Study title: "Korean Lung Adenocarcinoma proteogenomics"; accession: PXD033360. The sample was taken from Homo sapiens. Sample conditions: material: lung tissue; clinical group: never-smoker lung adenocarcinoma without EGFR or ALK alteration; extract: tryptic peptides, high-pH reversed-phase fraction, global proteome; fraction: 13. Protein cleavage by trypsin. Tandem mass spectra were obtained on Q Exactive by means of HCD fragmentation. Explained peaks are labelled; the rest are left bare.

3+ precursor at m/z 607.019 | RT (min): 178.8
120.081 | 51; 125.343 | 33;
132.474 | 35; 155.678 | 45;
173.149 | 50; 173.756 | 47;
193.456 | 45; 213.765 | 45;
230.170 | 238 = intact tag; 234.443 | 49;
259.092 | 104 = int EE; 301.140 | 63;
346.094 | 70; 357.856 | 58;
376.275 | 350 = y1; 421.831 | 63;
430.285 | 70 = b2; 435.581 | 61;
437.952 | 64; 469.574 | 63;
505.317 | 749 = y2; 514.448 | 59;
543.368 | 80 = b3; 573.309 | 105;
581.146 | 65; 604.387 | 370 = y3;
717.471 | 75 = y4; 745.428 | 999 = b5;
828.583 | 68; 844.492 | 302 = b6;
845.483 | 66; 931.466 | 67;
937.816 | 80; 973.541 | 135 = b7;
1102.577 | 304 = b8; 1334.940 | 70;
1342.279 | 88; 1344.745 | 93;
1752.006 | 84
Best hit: (+229.16)-SLLSDVEELVEK(+229.16), probability 99%
Modifications: a TMT 6/10/11-plex tag on the N-terminus and a TMT 6/10/11-plex tag on K12
Elemental formula: C75[13C]8H141N15[15N]2O27
Calculated monoisotopic mass: 1818.0392 Da
Species: Homo sapiens
Neutral mass: 1818.035 Da
Order taken from the database: S1-L2, S4-D5